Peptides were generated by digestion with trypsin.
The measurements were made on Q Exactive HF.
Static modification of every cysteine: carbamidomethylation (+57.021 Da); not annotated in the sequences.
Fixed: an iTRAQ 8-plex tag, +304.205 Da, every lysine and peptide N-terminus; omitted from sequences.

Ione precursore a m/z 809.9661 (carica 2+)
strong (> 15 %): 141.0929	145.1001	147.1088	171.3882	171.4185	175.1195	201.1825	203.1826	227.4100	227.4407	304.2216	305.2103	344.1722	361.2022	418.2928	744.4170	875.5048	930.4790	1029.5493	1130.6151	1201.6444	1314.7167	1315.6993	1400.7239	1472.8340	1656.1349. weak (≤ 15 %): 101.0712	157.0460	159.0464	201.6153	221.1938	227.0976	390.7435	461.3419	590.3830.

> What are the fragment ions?
* 175.12 = y1 +R
* 361.20 = y2 +W
* 744.42 = y6
* 930.48 = y8 +GE
* 1029.55 = y9 +V
* 1130.62 = y10 +T
* 1201.64 = y11 +A
* 418.29 = b1 +L
* 590.38 = b3 +AT
* 875.50 = b6 +VGE
* 344.17 = y2-NH3
* 461.34 = a2
* 101.07 = imm. Q

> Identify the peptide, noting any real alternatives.
LATVGELQAAWR, probability 0.99

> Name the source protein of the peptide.
Versican core protein (VCAN, A0A452G645), residues 278 to 289.